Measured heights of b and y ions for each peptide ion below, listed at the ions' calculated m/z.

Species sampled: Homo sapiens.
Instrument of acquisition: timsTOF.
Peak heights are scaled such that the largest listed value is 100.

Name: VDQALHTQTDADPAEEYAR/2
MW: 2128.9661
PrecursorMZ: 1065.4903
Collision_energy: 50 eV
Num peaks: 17
343.161 69 b3
409.219 69 y3
414.198 56 b4
527.282 86 b5
538.262 12 y4
664.341 83 b6
738.342 89 y6
765.389 75 b7
835.394 65 y7
893.448 23 b8
950.421 79 y8
1021.458 79 y9
1109.522 33 b10
1237.533 62 y11
1295.586 83 b12
1365.592 100 y12
1466.639 21 y13

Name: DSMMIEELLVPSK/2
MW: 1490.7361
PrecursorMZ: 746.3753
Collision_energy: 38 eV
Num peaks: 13
331.198 76 y3
334.107 96 b3
430.266 100 y4
465.147 74 b4
543.350 60 y5
578.231 41 b5
785.477 49 y7
836.316 24 b7
914.519 52 y8
1027.603 46 y9
1062.485 27 b9
1158.644 47 y10
1289.684 9 y11

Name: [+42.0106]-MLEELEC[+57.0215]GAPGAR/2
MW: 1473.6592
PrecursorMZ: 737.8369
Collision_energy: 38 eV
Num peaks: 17
287.142 41 b2
400.230 53 y4
416.185 100 b3
471.267 22 y5
528.289 65 y6
545.228 70 b4
658.312 36 b5
688.320 50 y7
787.354 34 b6
817.362 92 y8
930.446 64 y9
947.385 22 b7
1004.406 10 b8
1059.489 39 y10
1172.496 26 b10
1188.531 28 y11
1301.615 39 y12

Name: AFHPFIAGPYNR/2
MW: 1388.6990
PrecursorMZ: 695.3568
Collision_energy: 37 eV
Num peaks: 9
356.172 64 b3
452.225 100 y3
600.293 39 b5
606.299 57 y5
677.337 54 y6
790.421 39 y7
937.489 30 y8
938.488 69 b9
1034.542 98 y9

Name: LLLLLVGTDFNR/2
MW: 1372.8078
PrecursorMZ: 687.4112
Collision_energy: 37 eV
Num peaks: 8
340.259 62 b3
436.230 76 y3
453.344 64 b4
665.496 21 b6
709.326 100 y6
808.395 66 y7
921.479 27 y8
1034.563 88 y9

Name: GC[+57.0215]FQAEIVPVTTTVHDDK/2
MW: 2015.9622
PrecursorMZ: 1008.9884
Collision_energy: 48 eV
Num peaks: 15
365.128 44 b3
514.226 61 y4
564.224 86 b5
693.266 100 b6
714.342 66 y6
806.350 37 b7
815.389 39 y7
905.419 53 b8
916.437 49 y8
1101.540 14 b10
1112.558 55 y10
1211.627 40 y11
1324.711 7 y12
1404.683 33 b13
1453.753 23 y13

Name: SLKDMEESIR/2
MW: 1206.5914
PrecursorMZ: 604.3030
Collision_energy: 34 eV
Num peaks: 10
375.235 15 y3
444.245 20 b4
504.278 14 y4
633.320 15 y5
764.361 52 y6
833.371 6 b7
879.388 100 y7
920.403 17 b8
1007.483 19 y8
1120.567 19 y9

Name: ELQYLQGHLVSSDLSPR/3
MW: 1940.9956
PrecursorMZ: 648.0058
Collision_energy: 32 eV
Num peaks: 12
359.204 59 y3
371.193 45 b3
485.243 79 b8^2
584.309 79 y11^2
674.347 44 y6
704.881 47 y13^2
761.379 45 y7
786.412 100 y14^2
850.442 32 y15^2
860.447 48 y8
973.531 58 y9
1295.670 32 y12